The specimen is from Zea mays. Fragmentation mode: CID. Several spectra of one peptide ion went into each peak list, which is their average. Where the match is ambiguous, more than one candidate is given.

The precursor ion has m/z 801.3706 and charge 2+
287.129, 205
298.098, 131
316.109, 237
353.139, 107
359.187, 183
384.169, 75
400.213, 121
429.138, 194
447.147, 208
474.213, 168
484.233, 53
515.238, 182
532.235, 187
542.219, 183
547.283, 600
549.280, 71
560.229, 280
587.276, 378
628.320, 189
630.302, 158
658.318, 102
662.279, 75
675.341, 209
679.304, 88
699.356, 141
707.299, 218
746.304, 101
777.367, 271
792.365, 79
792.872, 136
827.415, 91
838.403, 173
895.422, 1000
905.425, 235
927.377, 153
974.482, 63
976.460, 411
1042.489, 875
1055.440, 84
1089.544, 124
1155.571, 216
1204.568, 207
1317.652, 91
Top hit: EGEMLFGYQPMATK (prob. 99%)
Modifications: none
Chemical formula: C71H108N16O22S2
Monoisotopic mass: 1600.7266 Da
Backbone bonds with an ion: 7 of 13
Order not fixed by the main ion series: E1-E3, P10-K14
Assigned peaks:
287.129, 205 (n/a)
298.098, 131 (b3-H2O)
316.109, 237 (b3)
353.139, 107 (n/a)
359.187, 183 (n/a)
384.169, 75 (n/a)
400.213, 121 (n/a)
429.138, 194 (b4-H2O)
447.147, 208 (b4)
474.213, 168 (n/a)
484.233, 53 (n/a)
515.238, 182 (n/a)
532.235, 187 (a5)
542.219, 183 (b5-H2O)
547.283, 600 (y5)
549.280, 71 (n/a)
560.229, 280 (b5)
587.276, 378 (n/a)
628.320, 189 (n/a)
630.302, 158 (n/a)
658.318, 102 (y6-NH3)
662.279, 75 (n/a)
675.341, 209 (y6)
679.304, 88 (a6)
699.356, 141 (n/a)
707.299, 218 (b6)
746.304, 101 (b7-H2O)
777.367, 271 (n/a)
792.365, 79 (n/a)
792.872, 136 (n/a)
827.415, 91 (n/a)
838.403, 173 (y7)
895.422, 1000 (y8)
905.425, 235 (n/a)
927.377, 153 (b8)
974.482, 63 (n/a)
976.460, 411 (n/a)
1042.489, 875 (y9)
1055.440, 84 (b9)
1089.544, 124 (n/a)
1155.571, 216 (y10)
1204.568, 207 (n/a)
1317.652, 91 (n/a)